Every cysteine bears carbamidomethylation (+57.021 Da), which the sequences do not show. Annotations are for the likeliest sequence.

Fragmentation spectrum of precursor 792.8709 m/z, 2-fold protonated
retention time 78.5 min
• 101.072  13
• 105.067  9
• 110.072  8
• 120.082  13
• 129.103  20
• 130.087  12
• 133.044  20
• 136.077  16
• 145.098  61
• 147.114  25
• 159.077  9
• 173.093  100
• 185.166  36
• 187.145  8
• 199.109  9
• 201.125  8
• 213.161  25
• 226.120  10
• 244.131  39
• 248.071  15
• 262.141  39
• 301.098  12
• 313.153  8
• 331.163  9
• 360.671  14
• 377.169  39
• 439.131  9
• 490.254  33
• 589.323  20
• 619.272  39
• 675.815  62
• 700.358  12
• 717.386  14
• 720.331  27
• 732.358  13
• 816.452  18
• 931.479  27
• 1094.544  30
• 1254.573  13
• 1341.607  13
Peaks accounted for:
- y1, 147.11
- y2, 262.14
- y3, 377.17
- y4, 490.25
- y5, 589.32
- y6, 717.39
- y7, 816.45
- y8, 931.48
- y9, 1094.54
- y10, 1254.57
- y11, 1341.61
- b2, 173.09
- b3, 244.13
- b4, 331.16
- y1-H2O, 129.10
- y1-NH3, 130.09
- y6-NH3, 700.36
- y10-NH3++, 619.27
- b3-H2O, 226.12
- b4-H2O, 313.15
- a2, 145.10
- internal AS, 159.08
- internal VI-CO, 185.17
- internal VI, 213.16
- internal SC, 248.07
- internal CYD, 439.13
- imm. Q, 101.07
- imm. C(cam), 133.04
- imm. Y, 136.08
Candidate: TAASCYDVQVIDDK (high, 99%)
PTMs: only the fixed ones; Monoisotopic mass: 1583.7137 Da; Intensity explained: 80%; Bonds covered: 12 of 13; Source protein: Acyl-coenzyme A synthetase ACSM2B, mitochondrial (ACSM2B, Q68CK6); Protein positions: 385-398; Taxon: Homo sapiens; Residues whose order the peaks leave open: T1-A2

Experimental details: Organism of origin: Homo sapiens. Peptides were fragmented with HCD.